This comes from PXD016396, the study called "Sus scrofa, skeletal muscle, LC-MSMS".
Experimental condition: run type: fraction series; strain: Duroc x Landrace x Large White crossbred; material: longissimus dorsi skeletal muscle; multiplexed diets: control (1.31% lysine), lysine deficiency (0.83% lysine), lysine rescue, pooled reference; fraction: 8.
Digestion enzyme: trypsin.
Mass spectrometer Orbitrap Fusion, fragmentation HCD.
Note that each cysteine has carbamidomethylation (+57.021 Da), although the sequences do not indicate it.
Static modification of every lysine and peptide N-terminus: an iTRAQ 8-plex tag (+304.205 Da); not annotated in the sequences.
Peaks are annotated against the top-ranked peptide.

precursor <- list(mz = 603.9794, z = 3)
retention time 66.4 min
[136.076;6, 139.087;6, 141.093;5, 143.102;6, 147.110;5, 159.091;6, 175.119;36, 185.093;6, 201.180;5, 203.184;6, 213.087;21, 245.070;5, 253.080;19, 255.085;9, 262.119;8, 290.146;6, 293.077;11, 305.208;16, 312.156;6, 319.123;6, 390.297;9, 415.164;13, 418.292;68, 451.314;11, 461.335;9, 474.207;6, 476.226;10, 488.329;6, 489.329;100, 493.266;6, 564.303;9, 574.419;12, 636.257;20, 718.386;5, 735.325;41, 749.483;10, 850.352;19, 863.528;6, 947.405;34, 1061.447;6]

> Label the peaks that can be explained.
{"489.329": "b2", "735.325": "y5", "175.119": "y1", "947.405": "y7", "213.087": "internal PD", "636.257": "y4", "850.352": "y6", "574.419": "a3", "749.483": "b4", "476.226": "y3", "461.335": "a2", "262.119": "internal FN", "863.528": "b5", "474.207": "y7(2+)", "185.093": "internal PD-CO", "1061.447": "y8", "312.156": "internal PDV", "159.091": "Imm-W", "290.146": "y2"}

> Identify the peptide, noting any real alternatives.
LALFNPDVCWDR
Est. probability: 99%

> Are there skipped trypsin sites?
No.